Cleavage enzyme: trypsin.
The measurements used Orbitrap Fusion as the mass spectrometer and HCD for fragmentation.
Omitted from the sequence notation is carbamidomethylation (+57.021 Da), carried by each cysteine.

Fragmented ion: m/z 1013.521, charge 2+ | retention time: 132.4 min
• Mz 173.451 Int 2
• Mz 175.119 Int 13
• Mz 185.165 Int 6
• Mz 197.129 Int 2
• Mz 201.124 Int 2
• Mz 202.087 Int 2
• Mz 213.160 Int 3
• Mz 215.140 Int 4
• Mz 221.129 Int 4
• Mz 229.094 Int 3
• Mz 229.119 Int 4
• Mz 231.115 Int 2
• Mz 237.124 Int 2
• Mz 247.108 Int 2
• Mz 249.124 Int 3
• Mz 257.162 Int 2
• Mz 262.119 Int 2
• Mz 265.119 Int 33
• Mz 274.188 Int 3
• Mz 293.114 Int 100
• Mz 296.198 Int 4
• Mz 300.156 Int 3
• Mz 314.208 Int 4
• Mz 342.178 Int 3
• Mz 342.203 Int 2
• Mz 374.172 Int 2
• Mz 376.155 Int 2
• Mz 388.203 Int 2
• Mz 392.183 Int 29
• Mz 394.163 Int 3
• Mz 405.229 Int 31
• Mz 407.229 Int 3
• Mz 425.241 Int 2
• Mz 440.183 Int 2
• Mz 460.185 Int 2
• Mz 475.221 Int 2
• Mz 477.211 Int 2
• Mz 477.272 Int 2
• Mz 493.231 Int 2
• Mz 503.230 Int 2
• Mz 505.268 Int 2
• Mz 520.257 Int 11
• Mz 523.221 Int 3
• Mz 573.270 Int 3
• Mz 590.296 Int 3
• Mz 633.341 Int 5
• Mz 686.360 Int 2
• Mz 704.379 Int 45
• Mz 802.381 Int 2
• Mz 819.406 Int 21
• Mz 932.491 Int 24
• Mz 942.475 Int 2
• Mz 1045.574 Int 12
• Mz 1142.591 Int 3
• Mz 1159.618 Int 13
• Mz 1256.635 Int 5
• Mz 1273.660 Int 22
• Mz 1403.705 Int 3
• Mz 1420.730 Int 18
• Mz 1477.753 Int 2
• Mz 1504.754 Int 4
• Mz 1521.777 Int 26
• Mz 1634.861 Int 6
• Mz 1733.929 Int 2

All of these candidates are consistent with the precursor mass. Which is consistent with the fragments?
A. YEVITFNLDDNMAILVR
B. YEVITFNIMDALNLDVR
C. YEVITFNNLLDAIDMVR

C, which is YEVITFNNLLDAIDMVR. The b and y ions that match come to 11 for A, 11 for B and 18 for C.

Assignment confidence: confident
Matched peaks:
ion	m/z
y1	175.119
int VI-CO	185.165
int IT-H2O	197.129
int EV-CO	201.124
int VI	213.160
int IT	215.140
int TF-CO	221.129
int NN	229.094
int EV	229.119
int MV	231.115
int TF	249.124
y2-NH3	257.162
int FN	262.119
a2	265.119
y2	274.188
b2	293.114
int VIT-H2O	296.198
int LDA	300.156
int VIT	314.208
int NNL	342.178
int EVI	342.203
b3-H2O	374.172
y3-NH3	388.203
b3	392.183
y3	405.229
int TFNN	477.211
a4	477.272
y4-NH3	503.230
b4	505.268
y4	520.257
y5	633.341
y6	704.379
y7-NH3	802.381
y7	819.406
y8	932.491
y9	1045.574
y10-NH3	1142.591
y10	1159.618
y11-NH3	1256.635
y11	1273.660
y12-NH3	1403.705
y12	1420.730
y13-NH3	1504.754
y13	1521.777
y14	1634.861
y15	1733.929